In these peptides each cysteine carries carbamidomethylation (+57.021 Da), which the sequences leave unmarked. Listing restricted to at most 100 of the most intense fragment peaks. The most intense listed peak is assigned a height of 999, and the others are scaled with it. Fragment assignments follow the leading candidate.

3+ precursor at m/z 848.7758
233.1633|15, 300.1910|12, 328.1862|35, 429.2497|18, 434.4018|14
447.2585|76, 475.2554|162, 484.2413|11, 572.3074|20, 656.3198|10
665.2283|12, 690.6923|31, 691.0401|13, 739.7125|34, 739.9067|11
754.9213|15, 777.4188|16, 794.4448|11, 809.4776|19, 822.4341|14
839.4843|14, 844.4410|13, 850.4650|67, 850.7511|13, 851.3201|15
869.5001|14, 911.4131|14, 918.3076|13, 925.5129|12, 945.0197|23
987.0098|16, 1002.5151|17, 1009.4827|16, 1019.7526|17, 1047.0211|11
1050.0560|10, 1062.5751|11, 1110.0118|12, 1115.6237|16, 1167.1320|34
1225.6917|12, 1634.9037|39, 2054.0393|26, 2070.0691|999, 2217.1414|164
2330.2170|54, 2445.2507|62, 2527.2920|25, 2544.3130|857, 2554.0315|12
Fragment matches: 1009.4827 = y8 | 822.4341 = y13^2 | 987.0098 = y16^2 +TDI | 2070.0691 = y17 +P | 2217.1414 = y18 +F | 739.7125 = y18^3 | 2330.2170 = y19 +L | 2445.2507 = y20 +D | 328.1862 = b3 +VDL | 475.2554 = b4 +F | 572.3074 = b5 +P | 1634.9037 = b14 | 300.1910 = a3 | 447.2585 = a4 | 2544.3130 = precursor | 484.2413 = internal-PTDIG
Assignment: VDLFPTDIGLHK(+86.04)LVVNFQCDK
Assignment confidence: less likely, 35%
Observed mass: 2543.306 Da

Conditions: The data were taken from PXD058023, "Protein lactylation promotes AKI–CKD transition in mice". Source organism: Mus musculus. The sample: material: kidney. Proteolytic enzyme: trypsin. Which instrument? timsTOF Pro. Where isotope peaks gave a fragment's charge, it was converted to its singly charged m/z.